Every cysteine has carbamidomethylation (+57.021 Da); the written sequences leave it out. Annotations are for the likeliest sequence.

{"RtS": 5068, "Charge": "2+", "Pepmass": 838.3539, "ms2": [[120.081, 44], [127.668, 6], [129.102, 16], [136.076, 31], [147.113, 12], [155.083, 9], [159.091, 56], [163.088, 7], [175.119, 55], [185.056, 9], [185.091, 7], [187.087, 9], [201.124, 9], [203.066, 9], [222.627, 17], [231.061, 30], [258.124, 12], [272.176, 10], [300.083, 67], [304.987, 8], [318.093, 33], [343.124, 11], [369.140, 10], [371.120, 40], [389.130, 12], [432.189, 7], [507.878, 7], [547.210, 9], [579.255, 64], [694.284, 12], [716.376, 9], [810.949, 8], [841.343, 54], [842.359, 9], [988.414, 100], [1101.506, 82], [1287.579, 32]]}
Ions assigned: y1 +R (175.119) | y5 (579.255) | y6 +D (694.284) | y7 +F (841.343) | y8 +F (988.414) | y9 +L (1101.506) | y10 +W (1287.579) | b2 +DD (231.061) | b3 +S (318.093) | b4 +A (389.130) | b3-H2O (300.083) | b4-H2O (371.120) | a2 (203.066) | AW internal (258.124) | imm F (120.081) | imm W (159.091)
Leading candidate: DDSAWLFFDSMADR
Estimated confidence: 99%
Modifications: none
Elemental formula: C74H102N18O25S
Calculated monoisotopic mass: 1674.6984 Da
Precursor mass error: -3.1 ppm
Matched intensity: 76%
Bonds covered: 9 of 13
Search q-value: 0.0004
Taxon: Mus musculus
Precursor neutral mass: 1674.693 Da
Residues the ladder does not order: S10-D13

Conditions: Species of origin: Mus musculus. The peptides result from digestion with trypsin. Fragmentation by HCD; spectra measured on Q Exactive HF.